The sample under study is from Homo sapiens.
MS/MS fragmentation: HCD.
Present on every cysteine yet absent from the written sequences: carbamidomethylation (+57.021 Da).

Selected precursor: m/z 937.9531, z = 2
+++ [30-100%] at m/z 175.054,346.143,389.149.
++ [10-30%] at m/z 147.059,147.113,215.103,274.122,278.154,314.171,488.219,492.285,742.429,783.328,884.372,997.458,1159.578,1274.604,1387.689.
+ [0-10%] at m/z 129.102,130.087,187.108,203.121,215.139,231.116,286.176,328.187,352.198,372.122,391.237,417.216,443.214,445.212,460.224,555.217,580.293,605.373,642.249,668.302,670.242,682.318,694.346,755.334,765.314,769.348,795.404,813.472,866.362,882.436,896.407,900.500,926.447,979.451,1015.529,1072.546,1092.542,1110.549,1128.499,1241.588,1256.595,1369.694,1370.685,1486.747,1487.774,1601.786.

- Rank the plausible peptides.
  * (carb)-MVDVLDSGDSAHLTLMK | 99%

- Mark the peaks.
  175.054: b1+; 389.149: b3+; 1274.604: y12+; 147.059: a1+; 1387.689: y13+; 274.122: b2+; 488.219: b4+; 1159.578: y11+; 742.429: y6+; 215.103: internal-VD; 314.171: internal-VDV; 492.285: y4+; 278.154: y2+; 147.113: y1+; 1072.546: y10+; 187.108: internal-VD-CO; 1601.786: y15+; 900.500: y8+; 460.224: a4+; 605.373: y5+; 1256.595: y12-H2O+; 328.187: internal-DVL; 391.237: y3+; 694.346: y13++; 1486.747: y14+; 352.198: internal-HLT; 443.214: internal-DVLD; 580.293: y11++; 130.087: y1-NH3+; 1015.529: y9+; 813.472: y7+; 129.102: y1-H2O+; 215.139: internal-LT

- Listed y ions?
  y1, y2, y3, y4, y5, y6, y7, y8, y9, y10, y11, y12, y13, y14 and y15.

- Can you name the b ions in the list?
  b1, b2, b3 and b4.

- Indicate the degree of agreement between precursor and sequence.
  By calculation the m/z is 937.9530, which means an error of +0.1 ppm.